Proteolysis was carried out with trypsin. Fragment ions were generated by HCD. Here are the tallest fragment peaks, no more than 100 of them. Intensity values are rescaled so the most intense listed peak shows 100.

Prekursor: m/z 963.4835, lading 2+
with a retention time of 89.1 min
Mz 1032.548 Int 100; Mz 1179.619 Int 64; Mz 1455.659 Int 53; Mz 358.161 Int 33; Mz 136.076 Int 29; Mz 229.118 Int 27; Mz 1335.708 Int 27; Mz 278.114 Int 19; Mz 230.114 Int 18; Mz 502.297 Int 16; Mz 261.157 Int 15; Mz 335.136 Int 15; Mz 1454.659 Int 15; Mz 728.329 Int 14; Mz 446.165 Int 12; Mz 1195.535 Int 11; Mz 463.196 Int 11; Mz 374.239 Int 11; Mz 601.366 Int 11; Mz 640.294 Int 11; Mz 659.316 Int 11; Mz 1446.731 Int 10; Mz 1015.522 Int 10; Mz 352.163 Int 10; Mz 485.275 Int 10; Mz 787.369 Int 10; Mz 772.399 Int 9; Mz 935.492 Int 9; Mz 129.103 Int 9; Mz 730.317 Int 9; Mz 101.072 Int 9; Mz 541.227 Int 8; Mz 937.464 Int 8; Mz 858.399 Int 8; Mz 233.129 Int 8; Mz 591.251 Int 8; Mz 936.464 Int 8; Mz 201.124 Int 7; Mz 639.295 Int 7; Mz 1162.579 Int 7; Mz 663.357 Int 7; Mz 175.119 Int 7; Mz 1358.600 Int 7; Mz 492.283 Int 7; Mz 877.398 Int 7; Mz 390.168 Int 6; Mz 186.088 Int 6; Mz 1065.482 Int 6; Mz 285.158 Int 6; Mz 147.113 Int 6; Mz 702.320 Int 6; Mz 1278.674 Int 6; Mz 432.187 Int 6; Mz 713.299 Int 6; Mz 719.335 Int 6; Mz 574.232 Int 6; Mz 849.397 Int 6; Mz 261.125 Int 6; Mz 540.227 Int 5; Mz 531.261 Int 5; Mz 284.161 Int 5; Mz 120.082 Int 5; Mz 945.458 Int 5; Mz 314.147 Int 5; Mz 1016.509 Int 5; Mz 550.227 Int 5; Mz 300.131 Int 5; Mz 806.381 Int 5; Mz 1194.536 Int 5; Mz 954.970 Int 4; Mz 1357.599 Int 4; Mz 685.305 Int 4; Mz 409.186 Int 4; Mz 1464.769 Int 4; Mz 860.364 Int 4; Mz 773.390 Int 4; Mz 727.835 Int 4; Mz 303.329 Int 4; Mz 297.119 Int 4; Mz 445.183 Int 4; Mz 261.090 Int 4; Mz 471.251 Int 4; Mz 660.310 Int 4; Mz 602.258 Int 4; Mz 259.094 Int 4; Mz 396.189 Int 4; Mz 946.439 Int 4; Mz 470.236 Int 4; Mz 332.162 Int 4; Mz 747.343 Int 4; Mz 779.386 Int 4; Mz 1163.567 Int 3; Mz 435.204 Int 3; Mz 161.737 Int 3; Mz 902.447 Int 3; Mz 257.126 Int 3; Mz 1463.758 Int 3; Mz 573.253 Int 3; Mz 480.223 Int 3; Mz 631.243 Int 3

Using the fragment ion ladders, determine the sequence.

Neutral precursor mass: 1924.952 Da, from m/z 963.4835 at charge 2+.

For the y series, read from the C-terminus and start from water plus a proton (19.018):
y1 147.113: +128.095 = K
y2 261.157: +114.044 = N
y3 374.239: +113.082 = L/I
y4 502.297: +128.058 = Q
y5 601.366: +99.069 = V
y(n) 935.492: +334.126 = an unassigned stretch
y(n) 1032.548: +97.056 = P
y(n) 1179.619: +147.071 = F
y(n) 1278.674: +99.055 = V
y(n) 1335.708: +57.034 = G
y(n) 1463.758: +128.050 = Q
MH+ exceeds the last y ion by 462.20, corresponding to an unassigned stretch

With a proton (1.007) as the starting point, the b ladder from the N-terminus reads:
b2 278.114: +277.107 = a gap, perhaps N + Y
b3 335.136: +57.022 = G
b4 463.196: +128.060 = Q
b5 591.251: +128.055 = Q
b(n) 747.343: +156.092 = a gap, perhaps R, or G + V

The steps fix [gap 277.107]GQQGVFP[gap 334.126]VQLNK, where a mass stands for residues that they leave open. Mass does not tell L from I, so L stands for either.

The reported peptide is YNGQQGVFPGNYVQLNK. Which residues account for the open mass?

YN weighs 277.106, for the gap of 277.107.
GNY weighs 334.128, for the gap of 334.126.
Whole peptide: calculated 1924.943 Da, measured 1924.952.

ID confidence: 0.99
Assignments: Q immonium at 101.072; F immonium at 120.082; y1-H2O at 129.103; Y immonium at 136.076; y1 at 147.113; GQ internal at 186.088; QQ internal at 257.126; b2-NH3 at 261.090; y2 at 261.157; b2 at 278.114; QGV internal at 285.158; NGQ internal at 300.131; GQQ internal at 314.147; b3 at 335.136; y3 at 374.239; PGNY internal at 432.187; b4-H2O at 445.183; b4-NH3 at 446.165; b4 at 463.196; y4-NH3 at 485.275; y4 at 502.297; PGNYV internal at 531.261; b5-NH3 at 574.232; b5 at 591.251; y5 at 601.366; b6-NH3 at 631.243; PGNYVQ internal at 659.316; b7-NH3 at 730.317; b7 at 747.343; y8 at 935.492; prec-NH3++ at 954.970; y9-NH3 at 1015.522; y9 at 1032.548; y10-NH3 at 1162.579; y10 at 1179.619; y11 at 1278.674; y12 at 1335.708; y13-NH3 at 1446.731; y13 at 1463.758; y13 iso1 at 1464.769
Probable co-eluting peptide: VEELPYEESADNQFVR/2 at m/z 962.95, with y1 at 175.119; b2 at 229.118; b3 at 358.161; y5 at 663.357; y10 at 1194.536; y11 at 1357.599; y12 at 1454.659